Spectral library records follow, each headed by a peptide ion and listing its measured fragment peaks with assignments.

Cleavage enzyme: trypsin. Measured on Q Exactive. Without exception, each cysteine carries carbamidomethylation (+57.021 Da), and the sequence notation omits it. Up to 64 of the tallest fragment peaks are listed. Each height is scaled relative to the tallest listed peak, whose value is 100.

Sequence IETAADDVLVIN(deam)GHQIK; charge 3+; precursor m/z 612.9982
'697.3647': 100 y6+
'810.4478': 85 y7+
'215.1397': 76 a2+
'243.1343': 49 b2+
'438.1740': 49 internal N(deam)GHQ
'551.2591': 40
'582.3378': 34 y5+
'302.0994': 28 internal ADD
'909.5206': 28 y8+
'1022.6026': 27 y9+
'173.0925': 26 internal TA
'145.0977': 23 internal TA-CO
'110.0720': 19 Imm-H
'664.3403': 16
'910.5104': 15
'185.1652': 14 internal VL-CO
'323.1466': 14 internal GHQ
'310.1152': 14 internal N(deam)GH
'330.1297': 13 internal DDV
'102.0557': 12 Imm-E
'213.1602': 12 internal VL
'474.1835': 12
'716.3080': 12 b7+
'456.1721': 12
'284.1243': 10
'344.1819': 10 b3+
'359.1577': 10 internal TAAD
'555.2416': 10
'373.1352': 10 internal AADD
'401.1669': 10 internal ADDV
'371.2296': 10 y3-NH3+
'797.3678': 9 b8-H2O+
'388.2549': 9 y3+
'373.1728': 9 internal ETAA
'147.1129': 9 y1+
'129.1023': 9 y1-H2O+
'213.0875': 9 internal ET-H2O
'327.1401': 9
'525.3144': 9 y4+
'370.2449': 9 y3-H2O+
'534.2346': 8
'650.3245': 8
'533.2473': 8
'423.1987': 8 internal IN(deam)GH
'763.4141': 8
'355.1627': 7
'187.1078': 7 internal DV-CO
'215.1023': 7 internal DV
'395.2036': 7
'258.1089': 7 internal AAD
'130.0865': 6 y1-NH3+
'231.0613': 6 internal DD
'440.2217': 6
'195.0894': 5 internal GH
'328.1867': 5 internal DVL
'573.2534': 5
'815.3824': 5 b8+
'443.2121': 5 internal DDVL
'244.1320': 5
'522.2614': 5
'680.3390': 4 y6-NH3+
'397.2098': 4 b4-H2O+
'792.4313': 4
'231.0975': 4 internal ET
Confidence: firm, 99%